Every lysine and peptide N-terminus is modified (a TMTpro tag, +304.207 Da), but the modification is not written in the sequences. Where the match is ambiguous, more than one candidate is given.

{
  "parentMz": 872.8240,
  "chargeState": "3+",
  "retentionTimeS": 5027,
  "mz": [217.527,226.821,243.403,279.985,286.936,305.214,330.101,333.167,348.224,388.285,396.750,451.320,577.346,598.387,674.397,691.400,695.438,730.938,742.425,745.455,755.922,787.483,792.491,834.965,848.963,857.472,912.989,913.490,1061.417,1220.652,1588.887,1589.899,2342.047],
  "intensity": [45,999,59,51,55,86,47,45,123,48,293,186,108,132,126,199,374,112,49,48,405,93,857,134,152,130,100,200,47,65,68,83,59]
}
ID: WKTEIDEWQPPFK
Confidence: very high
Not ruled out: n/a
Molecular formula: C106[13C]21H189N21[15N]6O31; Calculated mass: 2615.4569 Da; Cleavages seen: 8 of 12; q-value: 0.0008; From protein: Cell division inhibitor SULA (sulA, Q6ML18); Position in protein: 368-380; Measured neutral mass: 2615.450 Da; Order not shown by the fragments: W1-E4, I5-D6
Explained peaks:
mz,ion
792.491,y4
755.922,b7++
695.438,y3
396.750,y4++
913.490,b9++ 13C
691.400,b6++
451.320,y1
848.963,b8++
598.387,y2
348.224,y3++
577.346,b4++
912.989,b9++
305.214,whole tag

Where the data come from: Organism of origin: Bdellovibrio bacteriovorus HD100. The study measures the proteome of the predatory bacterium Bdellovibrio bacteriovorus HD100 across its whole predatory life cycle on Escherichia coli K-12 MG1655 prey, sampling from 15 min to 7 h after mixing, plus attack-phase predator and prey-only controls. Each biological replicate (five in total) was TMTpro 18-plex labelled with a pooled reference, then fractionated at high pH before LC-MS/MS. Recorded for this sample: strain: HD100 and K-12 MG1655; material: cell pellet; genotype: wild type; medium: Ca/HEPES buffer. Proteins were digested with trypsin. What were the spectra measured on? Orbitrap Fusion Lumos.